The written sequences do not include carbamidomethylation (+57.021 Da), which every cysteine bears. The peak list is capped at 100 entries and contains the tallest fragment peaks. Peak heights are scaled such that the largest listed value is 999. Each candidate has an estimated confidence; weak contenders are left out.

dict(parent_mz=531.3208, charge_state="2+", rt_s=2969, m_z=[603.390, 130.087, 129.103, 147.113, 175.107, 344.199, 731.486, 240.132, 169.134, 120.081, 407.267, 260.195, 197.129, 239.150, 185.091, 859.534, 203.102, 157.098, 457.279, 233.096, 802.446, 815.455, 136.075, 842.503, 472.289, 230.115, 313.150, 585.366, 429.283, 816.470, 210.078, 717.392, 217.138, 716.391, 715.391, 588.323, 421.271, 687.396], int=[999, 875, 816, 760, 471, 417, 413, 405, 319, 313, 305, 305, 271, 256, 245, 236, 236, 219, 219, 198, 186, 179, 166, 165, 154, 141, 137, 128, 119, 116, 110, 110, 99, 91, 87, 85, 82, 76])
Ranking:
1. TTQKPVFLK - 99%
Modified residues: none; Calculated monoisotopic mass: 1060.6281 Da; Precursor mass error: -1.0 ppm; Bond coverage: 6 of 8; Taxon: Rattus norvegicus; Neutral mass: 1060.627 Da
Fragment matches:
  147.113 y1
  260.195 y2
  407.267 y3
  603.390 y5
  731.486 y6
  859.534 y7
  203.102 b2
  802.446 b7
  129.103 y1-H2O
  130.087 y1-NH3
  842.503 y7-NH3
  472.289 y8-NH3(2+)
  185.091 b2-H2O
  313.150 b3-H2O
  175.107 a2
  169.134 int(PV-CO)
  197.129 int(PV)
  230.115 int(TQ)
  344.199 int(PVF)
  457.279 int(PVFL)
  120.081 imm. F

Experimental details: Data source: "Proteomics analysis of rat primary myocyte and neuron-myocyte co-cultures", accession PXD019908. The biological source of the sample is Rattus norvegicus. Sample details: material: neonatal cardiomyocyte and sympathetic neuron co-culture cells; treatment: co-culture with sympathetic stellate neurons. The protease here was trypsin. The mass spectrometer used for acquisition was Q Exactive.